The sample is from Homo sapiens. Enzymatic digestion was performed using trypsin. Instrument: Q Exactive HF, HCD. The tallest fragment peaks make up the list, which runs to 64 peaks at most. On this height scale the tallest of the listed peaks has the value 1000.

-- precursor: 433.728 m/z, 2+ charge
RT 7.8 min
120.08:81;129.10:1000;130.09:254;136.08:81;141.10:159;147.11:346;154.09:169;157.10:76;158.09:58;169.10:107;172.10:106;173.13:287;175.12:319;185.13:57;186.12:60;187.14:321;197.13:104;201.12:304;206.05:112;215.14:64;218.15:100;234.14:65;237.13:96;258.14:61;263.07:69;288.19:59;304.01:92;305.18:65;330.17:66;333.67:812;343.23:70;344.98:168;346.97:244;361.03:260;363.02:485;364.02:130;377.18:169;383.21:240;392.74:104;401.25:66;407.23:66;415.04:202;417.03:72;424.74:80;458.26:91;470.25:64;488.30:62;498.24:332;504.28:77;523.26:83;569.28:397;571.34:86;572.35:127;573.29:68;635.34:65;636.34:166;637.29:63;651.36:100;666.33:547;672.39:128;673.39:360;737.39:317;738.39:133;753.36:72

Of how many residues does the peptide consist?
Length: 8 residues.

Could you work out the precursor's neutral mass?
It is 865.441 Da, since (m/z − 1.00728) × 2 gives that value.

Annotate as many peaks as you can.
y6 2+	333.67
y6	666.33
y5	569.28
y4	498.24
y1	175.12
b2	201.12
a2	173.13
y3	383.21
y7 2+	377.18
y7	753.36
y1-NH3	158.09

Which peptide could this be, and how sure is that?
ISPADAHR (secure)

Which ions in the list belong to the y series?
y1, y3, y4, y5, y6 and y7.